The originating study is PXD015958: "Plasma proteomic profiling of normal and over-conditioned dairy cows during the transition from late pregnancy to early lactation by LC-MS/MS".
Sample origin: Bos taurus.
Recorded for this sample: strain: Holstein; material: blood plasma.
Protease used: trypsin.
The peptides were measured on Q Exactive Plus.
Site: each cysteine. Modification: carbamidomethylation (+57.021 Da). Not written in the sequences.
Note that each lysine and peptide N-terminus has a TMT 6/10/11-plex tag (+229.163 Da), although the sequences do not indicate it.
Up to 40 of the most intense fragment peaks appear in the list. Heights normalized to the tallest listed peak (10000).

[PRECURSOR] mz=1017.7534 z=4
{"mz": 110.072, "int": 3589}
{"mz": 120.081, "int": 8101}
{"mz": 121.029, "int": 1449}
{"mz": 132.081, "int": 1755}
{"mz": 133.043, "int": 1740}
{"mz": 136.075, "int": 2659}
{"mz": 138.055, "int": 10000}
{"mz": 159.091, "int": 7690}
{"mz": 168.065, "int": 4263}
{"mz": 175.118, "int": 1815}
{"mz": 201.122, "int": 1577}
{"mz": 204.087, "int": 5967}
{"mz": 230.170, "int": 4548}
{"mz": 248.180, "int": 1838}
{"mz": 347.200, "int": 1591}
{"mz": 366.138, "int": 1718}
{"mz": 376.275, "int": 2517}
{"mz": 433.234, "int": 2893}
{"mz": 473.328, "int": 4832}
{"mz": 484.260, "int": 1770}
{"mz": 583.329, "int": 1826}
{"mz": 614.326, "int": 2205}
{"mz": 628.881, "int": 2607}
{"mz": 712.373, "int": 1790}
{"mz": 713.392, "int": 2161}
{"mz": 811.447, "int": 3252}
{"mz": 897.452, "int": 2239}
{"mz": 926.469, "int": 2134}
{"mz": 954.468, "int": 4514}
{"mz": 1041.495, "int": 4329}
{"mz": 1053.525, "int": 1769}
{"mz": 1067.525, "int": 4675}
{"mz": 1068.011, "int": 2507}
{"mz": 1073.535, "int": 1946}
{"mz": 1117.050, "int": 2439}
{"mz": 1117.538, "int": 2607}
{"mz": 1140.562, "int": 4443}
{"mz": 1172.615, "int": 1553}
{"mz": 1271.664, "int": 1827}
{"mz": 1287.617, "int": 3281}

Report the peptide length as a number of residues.
It has 34 residues.

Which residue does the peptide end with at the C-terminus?
Residue: arginine (R).

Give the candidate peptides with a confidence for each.
GTPEVTCVVVNVGHDNPEVQFSWFVDDVEVHTAR
Est. probability: 0.99
Close rivals: -

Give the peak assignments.
imm. H (110.072); imm. F (120.081); imm. C(cam) (133.043); imm. W (159.091); y1 (175.118); int(VT) (201.122); tag ion (230.170); y3 (347.200); y4 (484.260); y5 (583.329); b4 (614.326); y6 (712.373); b5 (713.392); y7 (811.447); b15++ (897.452); y8 (926.469); b16++ (954.468); y9 (1041.495); b18++ (1067.525); b8 (1073.535); b19++ (1117.050); y10 (1140.562); b9 (1172.615); b10 (1271.664); y11 (1287.617)

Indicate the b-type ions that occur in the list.
b4, b5, b8, b9, b10, b15, b16, b18 and b19.

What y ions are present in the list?
y1, y3, y4, y5, y6, y7, y8, y9, y10 and y11.

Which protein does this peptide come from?
Ig-like domain-containing protein (A0AAA9T0J6), residues 100 to 133; it is shared, with other genes numbering 1.